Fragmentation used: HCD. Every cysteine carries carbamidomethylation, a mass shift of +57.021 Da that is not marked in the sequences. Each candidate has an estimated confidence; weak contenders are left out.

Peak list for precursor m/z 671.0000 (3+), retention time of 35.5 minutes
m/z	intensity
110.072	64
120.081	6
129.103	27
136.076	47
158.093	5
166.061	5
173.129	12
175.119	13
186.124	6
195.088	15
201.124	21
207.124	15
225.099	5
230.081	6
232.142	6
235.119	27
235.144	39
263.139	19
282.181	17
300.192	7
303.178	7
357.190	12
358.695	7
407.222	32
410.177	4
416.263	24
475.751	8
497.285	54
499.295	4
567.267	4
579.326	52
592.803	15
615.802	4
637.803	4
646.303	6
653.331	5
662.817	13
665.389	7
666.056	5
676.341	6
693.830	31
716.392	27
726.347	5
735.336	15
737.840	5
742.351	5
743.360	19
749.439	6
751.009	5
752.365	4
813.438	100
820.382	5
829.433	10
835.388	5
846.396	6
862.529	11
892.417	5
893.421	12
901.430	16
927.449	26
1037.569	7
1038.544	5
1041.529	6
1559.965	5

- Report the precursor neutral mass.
  That works out to 2009.978 Da: (m/z − 1.00728) × 3.

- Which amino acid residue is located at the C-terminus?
  R = arginine.

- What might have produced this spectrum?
    GGKPWVSDFSHPHYLAGR - 99%

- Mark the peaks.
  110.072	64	immonium H
120.081	6	immonium F
129.103	27	unassigned
136.076	47	immonium Y
158.093	5	y1-NH3
166.061	5	unassigned
173.129	12	unassigned
175.119	13	y1
186.124	6	internal GK
195.088	15	unassigned
201.124	21	unassigned
207.124	15	internal HP-CO
225.099	5	internal SH
230.081	6	unassigned
232.142	6	y2
235.119	27	internal HP
235.144	39	unassigned
263.139	19	unassigned
282.181	17	unassigned
300.192	7	unassigned
303.178	7	y3
357.190	12	unassigned
358.695	7	y6^2+
407.222	32	y7^2+
410.177	4	unassigned
416.263	24	y4
475.751	8	y8^2+
497.285	54	unassigned
499.295	4	unassigned
567.267	4	unassigned
579.326	52	y5
592.803	15	y10^2+
615.802	4	unassigned
637.803	4	unassigned
646.303	6	unassigned
653.331	5	unassigned
662.817	13	unassigned
665.389	7	unassigned
666.056	5	unassigned
676.341	6	unassigned
693.830	31	y12^2+
716.392	27	y6
726.347	5	unassigned
735.336	15	unassigned
737.840	5	unassigned
742.351	5	unassigned
743.360	19	y13^2+
749.439	6	unassigned
751.009	5	unassigned
752.365	4	unassigned
813.438	100	y7
820.382	5	unassigned
829.433	10	unassigned
835.388	5	unassigned
846.396	6	b15-NH3^2+
862.529	11	unassigned
892.417	5	unassigned
893.421	12	unassigned
901.430	16	unassigned
927.449	26	unassigned
1037.569	7	unassigned
1038.544	5	unassigned
1041.529	6	unassigned
1559.965	5	unassigned

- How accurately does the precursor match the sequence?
  Computed m/z 671.0026, giving -3.9 ppm error.